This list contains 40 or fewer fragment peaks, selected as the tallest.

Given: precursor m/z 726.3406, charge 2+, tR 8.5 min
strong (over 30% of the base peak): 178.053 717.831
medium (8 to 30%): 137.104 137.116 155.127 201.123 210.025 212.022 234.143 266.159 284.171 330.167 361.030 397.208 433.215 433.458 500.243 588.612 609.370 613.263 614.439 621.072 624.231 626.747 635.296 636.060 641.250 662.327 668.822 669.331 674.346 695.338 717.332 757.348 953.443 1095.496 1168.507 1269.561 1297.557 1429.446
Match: DLQGR[Label:13C(6)15N(4)]DEQSEEK[Label:13C(6)15N(2)]
Match confidence: firm
Modifications: a heavy SILAC label on R5 and a heavy SILAC label on K12
Calculated mass: 1450.6655 Da
Share of listed intensity explained: 44%
Protein match: Myosin-9 (MYH9, P35579)
Protein positions: 1572-1583
Organism: Homo sapiens
Measured neutral mass: 1450.667 Da
Residues whose order the peaks leave open: L2-Q3, G4-D6, E7-Q8, S9-E10
Ion assignments: 137.116 = y1-H2O, 155.127 = y1, 201.123 = a2, 266.159 = y2-H2O, 284.171 = y2, 500.243 = y4, 668.822 = y11^2, 695.338 = b6, 717.332 = p-H2O^2, 717.831 = p-NH3^2, 757.348 = y6, 1095.496 = y9, 1168.507 = b10, 1269.561 = a11, 1297.557 = b11

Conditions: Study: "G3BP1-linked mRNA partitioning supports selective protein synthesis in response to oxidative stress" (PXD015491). The origin of the sample is Homo sapiens. Recorded for this sample: strain: PC-3; material: cells; extract: streptavidin pull-down of APEX-biotinylated proteins; silac mix: light empty-vector APEX control and heavy APEX-G3BP1. The enzyme used for digestion was trypsin. Mass spectrometer: Orbitrap Fusion Lumos. Fragmentation method: HCD.